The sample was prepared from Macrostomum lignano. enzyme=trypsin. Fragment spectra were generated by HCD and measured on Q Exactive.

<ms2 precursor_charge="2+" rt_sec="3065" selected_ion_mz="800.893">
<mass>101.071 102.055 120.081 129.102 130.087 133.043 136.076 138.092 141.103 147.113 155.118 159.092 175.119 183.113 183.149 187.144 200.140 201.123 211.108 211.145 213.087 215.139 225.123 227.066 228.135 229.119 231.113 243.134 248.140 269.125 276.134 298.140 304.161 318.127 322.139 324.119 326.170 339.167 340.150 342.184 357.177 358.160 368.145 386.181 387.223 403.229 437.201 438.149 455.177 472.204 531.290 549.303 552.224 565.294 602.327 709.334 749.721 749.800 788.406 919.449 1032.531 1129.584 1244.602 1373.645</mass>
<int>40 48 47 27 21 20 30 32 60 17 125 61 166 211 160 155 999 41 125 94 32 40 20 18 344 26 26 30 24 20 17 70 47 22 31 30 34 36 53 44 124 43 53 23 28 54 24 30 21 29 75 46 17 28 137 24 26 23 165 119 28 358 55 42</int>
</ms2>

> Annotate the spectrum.
175.119,y1+
304.161,y2+
403.229,y3+
531.290,y4+
602.327,y5+
788.406,y6+
919.449,y7+
1032.531,y8+
1129.584,y9+
565.294,y9++
1244.602,y10+
1373.645,y11+
228.135,b2+
357.177,b3+
472.204,b4+
211.108,b2-NH3+
339.167,b3-H2O+
340.150,b3-NH3+
455.177,b4-NH3+
200.140,a2+
183.149,int(PL-CO)
201.123,int(VE-CO)
211.145,int(PL)
213.087,int(DP)
215.139,int(LE-CO)
225.123,int(LE-H2O)
229.119,int(VE)
243.134,int(LE)
318.127,int(MW)
326.170,int(DPL)
342.184,int(PLM)
358.160,int(LED)
386.181,int(WAQ)
101.071,Q immonium
102.055,E immonium
159.092,W immonium

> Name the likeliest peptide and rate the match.
NLEDPLMWAQVER 0.99